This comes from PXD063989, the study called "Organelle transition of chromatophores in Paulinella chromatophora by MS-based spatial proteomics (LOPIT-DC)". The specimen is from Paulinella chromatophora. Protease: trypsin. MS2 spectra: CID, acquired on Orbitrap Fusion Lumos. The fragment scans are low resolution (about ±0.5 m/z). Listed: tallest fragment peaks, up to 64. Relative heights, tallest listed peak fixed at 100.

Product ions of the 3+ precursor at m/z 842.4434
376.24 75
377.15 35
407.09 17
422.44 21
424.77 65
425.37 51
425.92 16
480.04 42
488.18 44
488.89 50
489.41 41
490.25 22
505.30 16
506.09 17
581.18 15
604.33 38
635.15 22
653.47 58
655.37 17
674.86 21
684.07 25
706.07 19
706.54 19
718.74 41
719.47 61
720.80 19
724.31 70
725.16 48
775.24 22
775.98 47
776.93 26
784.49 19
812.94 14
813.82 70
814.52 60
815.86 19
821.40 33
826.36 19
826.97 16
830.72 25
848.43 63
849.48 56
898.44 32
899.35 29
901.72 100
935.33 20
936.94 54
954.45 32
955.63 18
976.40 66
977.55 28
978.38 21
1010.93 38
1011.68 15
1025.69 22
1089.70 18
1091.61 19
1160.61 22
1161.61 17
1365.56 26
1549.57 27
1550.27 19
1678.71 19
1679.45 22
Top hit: SM[Oxidation]ATVFAPDSQTIAIQPFDIK[TMT6plex] (0.99)
Chemical formula: C111[13C]4H182N25[15N]O35S | Calculated monoisotopic mass: 2524.3086 Da | Share of listed intensity explained: 43% | Bond coverage: 11 of 20 | Source protein: Ribosome releasing factor (frr, B1X5S9)
Fragment annotation:
901.72 → y14(2+)
376.24 → y1
724.31 → b7
976.40 → y6
424.77 → y5(2+)
848.43 → y5
936.94 → y15(2+)
488.89 → y6(2+)
488.18 → b5-H2O
718.74 → b14(2+)
1010.93 → y16(2+)
604.33 → y3
821.40 → b8
977.55 → y6 M+1
1365.56 → b13
1160.61 → y8
775.24 → b15(2+)
635.15 → b6-H2O
1089.70 → y7
506.09 → b5
1161.61 → y8 M+1
407.09 → b4